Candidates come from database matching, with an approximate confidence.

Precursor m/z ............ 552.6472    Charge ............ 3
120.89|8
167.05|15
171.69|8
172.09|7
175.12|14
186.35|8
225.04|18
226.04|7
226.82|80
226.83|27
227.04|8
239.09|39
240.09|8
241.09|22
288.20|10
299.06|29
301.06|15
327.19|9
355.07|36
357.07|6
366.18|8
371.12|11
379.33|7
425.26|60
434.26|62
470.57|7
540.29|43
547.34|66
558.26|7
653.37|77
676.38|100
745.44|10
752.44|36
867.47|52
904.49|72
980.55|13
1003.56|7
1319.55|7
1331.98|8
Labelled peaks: 175.12 y1 | 288.20 y2 | 425.26 y3 | 540.29 y4 | 653.37 y5 | 327.19 y5^2 | 752.44 y6 | 867.47 y7 | 980.55 y8 | 434.26 b1 | 547.34 b2 | 676.38 b3 | 904.49 b5 | 1003.56 b6 | 366.18 internal LDH
Best match: [TMTpro]-EIELDVLDHLR - confident
Chemical formula: C67[13C]7H123N17[15N]2O23
Calculated monoisotopic mass: 1654.9215 Da
Mass error: -1.0 ppm
Share of listed intensity explained: 61%
Bonds covered: 10 of 10
Order not fixed by the main ion series: none

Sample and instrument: Enzyme: trypsin. The mass spectrometer used for acquisition was Orbitrap Fusion Lumos.